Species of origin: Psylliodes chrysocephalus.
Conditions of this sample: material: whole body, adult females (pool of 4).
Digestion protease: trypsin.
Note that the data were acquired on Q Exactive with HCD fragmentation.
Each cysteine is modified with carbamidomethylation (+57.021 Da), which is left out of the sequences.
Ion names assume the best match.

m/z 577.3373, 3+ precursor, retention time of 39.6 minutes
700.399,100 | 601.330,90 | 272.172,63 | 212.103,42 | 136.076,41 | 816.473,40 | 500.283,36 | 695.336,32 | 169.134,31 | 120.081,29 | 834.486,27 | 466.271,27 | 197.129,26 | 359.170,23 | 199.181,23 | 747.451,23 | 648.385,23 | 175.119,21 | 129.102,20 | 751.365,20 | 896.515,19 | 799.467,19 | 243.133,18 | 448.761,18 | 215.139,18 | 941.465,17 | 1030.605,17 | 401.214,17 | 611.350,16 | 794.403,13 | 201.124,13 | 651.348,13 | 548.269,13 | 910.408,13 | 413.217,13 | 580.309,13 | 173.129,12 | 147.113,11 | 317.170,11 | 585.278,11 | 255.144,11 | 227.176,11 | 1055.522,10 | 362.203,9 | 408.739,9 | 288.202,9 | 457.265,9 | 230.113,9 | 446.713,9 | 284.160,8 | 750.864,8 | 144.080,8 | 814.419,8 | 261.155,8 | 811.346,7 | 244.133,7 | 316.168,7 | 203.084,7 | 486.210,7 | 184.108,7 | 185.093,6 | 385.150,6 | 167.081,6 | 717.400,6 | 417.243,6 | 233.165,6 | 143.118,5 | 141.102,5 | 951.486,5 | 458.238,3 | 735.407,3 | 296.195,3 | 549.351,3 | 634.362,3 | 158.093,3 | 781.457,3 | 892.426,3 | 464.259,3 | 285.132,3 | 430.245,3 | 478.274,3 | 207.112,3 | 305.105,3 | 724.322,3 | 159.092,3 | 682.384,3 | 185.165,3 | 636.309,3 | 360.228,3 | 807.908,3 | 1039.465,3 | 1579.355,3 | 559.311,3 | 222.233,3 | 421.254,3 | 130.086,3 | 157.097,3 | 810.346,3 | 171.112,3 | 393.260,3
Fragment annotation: y1 +R 175.119, y2 +P 272.172, y3 +E 401.214, y4 +V 500.283, y5 +T 601.330, y6 +V 700.399, y7 +V 799.467, y8 +P 896.515, y8 2+ 448.761, b2 +LL 227.176, b4 +GH 421.254, b5 +G 478.274, b7 +VA 648.385, b8 +V 747.451, b9 +S 834.486, b10 2+ +P 466.271, b11 +V 1030.605, y1-NH3 158.093, y2-NH3 255.144, y6-H2O 682.384, y7-H2O 781.457, b9-H2O 816.473, b9-H2O 2+ 408.739, b10-H2O 2+ 457.265, a2 199.181, a4 393.260, GV-CO internal 129.102, LG-CO internal 143.118, GV internal 157.097, SP-H2O internal 167.081, PV-CO internal 169.134, LG internal 171.112, VT-CO internal 173.129, SP internal 185.093, PV internal 197.129, VT internal 201.124, VSP internal 284.160, PVV internal 296.195
Matches: {"LLGHGVAVSPVVTVEPR": "confident, 99%"}
PTMs: none; Chemical formula: C78H132N22O22; Intensity explained: 56%; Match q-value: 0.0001; Protein: Ankyrin-2 (PSYICH_LOCUS9290, A0A9P0CU19); Position in protein: 1136-1152; Neutral mass: 1728.990 Da; Order taken from the database: G3-H4, V6-A7